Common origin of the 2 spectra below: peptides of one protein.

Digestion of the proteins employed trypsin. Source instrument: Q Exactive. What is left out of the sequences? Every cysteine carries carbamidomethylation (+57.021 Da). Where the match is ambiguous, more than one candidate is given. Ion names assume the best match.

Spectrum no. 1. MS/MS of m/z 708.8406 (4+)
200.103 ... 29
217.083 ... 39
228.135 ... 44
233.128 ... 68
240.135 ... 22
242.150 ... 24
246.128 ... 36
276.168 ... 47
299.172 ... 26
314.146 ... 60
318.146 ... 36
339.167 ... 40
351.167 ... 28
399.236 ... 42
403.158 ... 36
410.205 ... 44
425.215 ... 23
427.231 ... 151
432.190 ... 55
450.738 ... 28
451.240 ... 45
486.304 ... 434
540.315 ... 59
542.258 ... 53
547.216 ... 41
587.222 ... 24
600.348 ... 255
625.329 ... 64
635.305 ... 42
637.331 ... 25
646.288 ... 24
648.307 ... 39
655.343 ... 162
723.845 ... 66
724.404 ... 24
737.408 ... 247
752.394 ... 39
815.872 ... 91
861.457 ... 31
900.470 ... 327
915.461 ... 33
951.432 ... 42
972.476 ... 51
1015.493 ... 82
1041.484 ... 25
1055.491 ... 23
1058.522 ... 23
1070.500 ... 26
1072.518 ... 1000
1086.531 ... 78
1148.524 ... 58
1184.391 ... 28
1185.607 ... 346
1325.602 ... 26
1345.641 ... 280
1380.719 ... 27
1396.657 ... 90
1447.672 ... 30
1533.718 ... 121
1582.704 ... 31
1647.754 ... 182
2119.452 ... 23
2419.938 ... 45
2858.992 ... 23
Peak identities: [(200.103, "internal AQ"), (228.135, "b3"), (242.150, "internal QI"), (276.168, "y2"), (299.172, "b4"), (314.146, "internal GGAQ"), (318.146, "internal PYG"), (339.167, "y8^3+"), (399.236, "a5"), (410.205, "b5-NH3"), (427.231, "b5"), (432.190, "internal PYGN"), (450.738, "y7^2+"), (486.304, "y4"), (540.315, "b6"), (600.348, "y5"), (637.331, "b7-H2O"), (655.343, "b7"), (723.845, "y12^2+"), (724.404, "a8"), (737.408, "y6"), (752.394, "b8"), (815.872, "y14-NH3^2+"), (900.470, "y7"), (915.461, "b9"), (972.476, "b10"), (1015.493, "y8"), (1055.491, "y9-NH3"), (1058.522, "a11"), (1072.518, "y9"), (1086.531, "b11"), (1345.641, "y11"), (1533.718, "y13"), (1647.754, "b16")]
Likeliest peptide: IGGAQIDPYGNVNSTCIGDYHNPITR
Estimated confidence: 99%
Alternative assignments: none

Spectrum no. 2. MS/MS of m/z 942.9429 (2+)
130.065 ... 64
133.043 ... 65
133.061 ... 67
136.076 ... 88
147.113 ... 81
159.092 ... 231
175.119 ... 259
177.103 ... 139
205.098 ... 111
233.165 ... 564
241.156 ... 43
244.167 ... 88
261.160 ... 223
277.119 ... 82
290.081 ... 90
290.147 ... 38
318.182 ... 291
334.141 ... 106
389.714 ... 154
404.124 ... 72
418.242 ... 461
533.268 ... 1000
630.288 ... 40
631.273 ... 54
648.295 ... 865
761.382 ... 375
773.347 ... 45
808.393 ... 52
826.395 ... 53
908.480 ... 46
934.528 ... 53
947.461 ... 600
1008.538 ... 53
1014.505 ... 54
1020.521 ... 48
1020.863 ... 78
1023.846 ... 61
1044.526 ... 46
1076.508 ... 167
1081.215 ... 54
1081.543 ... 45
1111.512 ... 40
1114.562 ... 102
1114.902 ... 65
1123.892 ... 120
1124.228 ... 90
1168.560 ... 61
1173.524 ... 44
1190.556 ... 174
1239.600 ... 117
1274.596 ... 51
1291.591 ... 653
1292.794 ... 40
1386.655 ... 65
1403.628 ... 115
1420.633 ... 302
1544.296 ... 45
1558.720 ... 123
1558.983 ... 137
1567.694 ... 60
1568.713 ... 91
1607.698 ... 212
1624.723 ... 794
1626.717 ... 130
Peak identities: [(159.092, "Imm-W"), (175.119, "y1"), (177.103, "internal GF-CO"), (205.098, "internal GF"), (233.165, "a2"), (261.160, "b2"), (277.119, "internal FE"), (290.147, "y2"), (318.182, "b3"), (334.141, "internal GFE"), (418.242, "y3"), (533.268, "y4"), (630.288, "y5-H2O"), (631.273, "y5-NH3"), (648.295, "y5"), (761.382, "y6"), (947.461, "y7"), (1076.508, "y8"), (1173.524, "y9-NH3"), (1190.556, "y9"), (1291.591, "y10"), (1420.633, "y11"), (1567.694, "y12"), (1607.698, "y13-NH3"), (1624.723, "y13")]
Likeliest peptide: FIGFETNEWLN(deam)DKDR
Estimated confidence: 99%
Alternative assignments: none

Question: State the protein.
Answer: CoA-transferase subunit beta (gctB, A0A0B7GUQ3, Treponema phagedenis).

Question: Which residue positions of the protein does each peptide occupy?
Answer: FIGFETNEWLNDKDR (87-101), IGGAQIDPYGNVNSTCIGDYHNPITR (106-131).

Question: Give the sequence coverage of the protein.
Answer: 41 of 266 amino acid residues (15%).